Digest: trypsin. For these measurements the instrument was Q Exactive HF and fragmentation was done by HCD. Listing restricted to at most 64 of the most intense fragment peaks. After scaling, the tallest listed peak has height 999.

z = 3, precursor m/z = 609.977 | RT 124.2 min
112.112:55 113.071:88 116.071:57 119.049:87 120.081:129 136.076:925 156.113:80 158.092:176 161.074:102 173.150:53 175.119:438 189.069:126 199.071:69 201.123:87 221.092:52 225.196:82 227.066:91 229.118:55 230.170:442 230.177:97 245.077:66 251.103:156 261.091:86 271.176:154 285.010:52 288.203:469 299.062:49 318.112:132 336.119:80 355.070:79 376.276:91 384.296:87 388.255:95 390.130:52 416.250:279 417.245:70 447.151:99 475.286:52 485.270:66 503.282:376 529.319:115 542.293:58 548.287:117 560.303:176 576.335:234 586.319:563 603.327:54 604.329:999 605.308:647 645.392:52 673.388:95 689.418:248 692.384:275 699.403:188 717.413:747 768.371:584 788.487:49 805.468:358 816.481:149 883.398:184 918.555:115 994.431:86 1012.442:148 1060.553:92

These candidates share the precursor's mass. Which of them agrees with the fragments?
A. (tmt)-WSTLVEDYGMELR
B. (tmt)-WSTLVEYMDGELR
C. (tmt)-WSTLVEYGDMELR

(A)

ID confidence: near certain
Matched peaks:
b3	604.329
imm Y	136.076
b4	717.413
y5	605.308
y6	768.371
b3-H2O	586.319
y2	288.203
tag ion	230.170
y1	175.119
b2	503.282
b1	416.250
a4	689.418
a3	576.335
b4-H2O	699.403
y7	883.398
y1-NH3	158.092
y2-NH3	271.176
b5	816.481
y8	1012.442
int(GME)	318.112
int(GM)	189.069
y4	548.287
int(GM-CO)	161.074
a1	388.255
b7	1060.553
int(ED-H2O)	227.066
int(VE-CO)	201.123
y8-H2O	994.431
int(ME)	261.091
int(DYG)	336.119
y3	417.245
b2-H2O	485.270
int(ED)	245.077
int(VE)	229.118
int(YG)	221.092
a2	475.286
a5	788.487